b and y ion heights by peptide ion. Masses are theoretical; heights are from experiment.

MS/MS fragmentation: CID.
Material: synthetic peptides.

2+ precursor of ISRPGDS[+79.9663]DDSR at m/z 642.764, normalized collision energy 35
201.123	1	b2
256.153	2	b5²⁺
262.151	100	y2
357.224	37	b3
377.178	17	y3
387.619	1	y6²⁺
397.166	2	b7²⁺
492.205	13	y4
511.299	4	b5
542.706	14	y9²⁺
555.709	2	b10²⁺
586.222	5	y10²⁺
626.326	42	b6
659.203	19	y5
774.230	6	y6
831.252	9	y7
908.351	7	b8
928.304	47	y8
1023.378	54	b9

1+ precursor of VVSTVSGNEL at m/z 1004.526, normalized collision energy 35
375.187	2	y3
387.224	5	b4
432.209	2	y4
486.292	14	b5
519.241	38	y5
573.324	6	b6
618.309	16	y6
630.346	3	b7
719.357	14	y7
744.389	15	b8
806.389	38	y8
873.431	100	b9
905.457	2	y9

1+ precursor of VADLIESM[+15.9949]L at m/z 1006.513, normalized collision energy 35
286.140	1	b3
366.169	6	y3
399.224	10	b4
495.212	21	y4
512.308	24	b5
608.296	21	y5
641.350	47	b6
721.380	9	y6
728.383	40	b7
836.407	10	y7
875.418	100	b8
907.444	1	y8

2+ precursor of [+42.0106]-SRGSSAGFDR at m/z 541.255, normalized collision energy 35
175.119	33	y1
259.122	1	b5²⁺
286.151	12	b2
290.146	3	y2
343.172	2	b3
430.204	4	b4
437.214	3	y3
454.199	2	b9²⁺
476.733	11	y9²⁺
494.236	18	y4
517.237	41	b5
565.273	14	y5
588.274	14	b6
645.295	17	b7
652.305	16	y6
739.337	13	y7
792.363	19	b8
796.358	44	y8
907.390	100	b9

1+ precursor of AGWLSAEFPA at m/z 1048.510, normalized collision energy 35
586.298	2	b6
715.341	12	b7
862.409	100	b8
920.451	1	y8
959.462	5	b9